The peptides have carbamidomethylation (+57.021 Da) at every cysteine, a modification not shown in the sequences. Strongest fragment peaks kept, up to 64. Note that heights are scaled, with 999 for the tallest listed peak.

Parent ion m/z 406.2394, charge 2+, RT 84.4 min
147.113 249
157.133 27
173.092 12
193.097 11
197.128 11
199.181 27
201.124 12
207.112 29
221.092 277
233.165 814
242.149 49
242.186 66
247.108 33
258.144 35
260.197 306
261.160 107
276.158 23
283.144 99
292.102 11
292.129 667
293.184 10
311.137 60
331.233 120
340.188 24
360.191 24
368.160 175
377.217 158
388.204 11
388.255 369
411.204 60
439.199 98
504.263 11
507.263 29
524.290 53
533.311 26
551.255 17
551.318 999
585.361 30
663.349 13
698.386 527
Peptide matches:
* LFYGALK - 99%
PTMs: none; Formula: C41H62N8O9; Precursor error: +0.3 ppm; Share of listed intensity explained: 88%; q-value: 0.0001; Source protein: Small ribosomal subunit protein uS7 (rpsG, Q6MJ12); Measured neutral mass: 810.464 Da; Residues the ladder does not order: none
Peak identities:
147.113 249 y1
157.133 27 ?
173.092 12 ?
193.097 11 internal YG-CO
197.128 11 ?
199.181 27 ?
201.124 12 ?
207.112 29 ?
221.092 277 internal YG
233.165 814 a2
242.149 49 internal GAL
242.186 66 y2-H2O
247.108 33 ?
258.144 35 ?
260.197 306 y2
261.160 107 b2
276.158 23 ?
283.144 99 internal FY-CO
292.102 11 ?
292.129 667 internal YGA
293.184 10 ?
311.137 60 internal FY
331.233 120 y3
340.188 24 ?
360.191 24 ?
368.160 175 internal FYG
377.217 158 ?
388.204 11 ?
388.255 369 y4
411.204 60 ?
439.199 98 internal FYGA
504.263 11 ?
507.263 29 ?
524.290 53 ?
533.311 26 ?
551.255 17 ?
551.318 999 y5
585.361 30 ?
663.349 13 ?
698.386 527 y6

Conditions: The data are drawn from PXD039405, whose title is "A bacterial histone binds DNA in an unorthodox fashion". Sample conditions: organism: Bdellovibrio bacteriovorus; material: cells; extract: whole cell extract; method: Q Exactive, HCD, 120 min gradient. Protein cleavage by trypsin. Peptide fragmentation: HCD.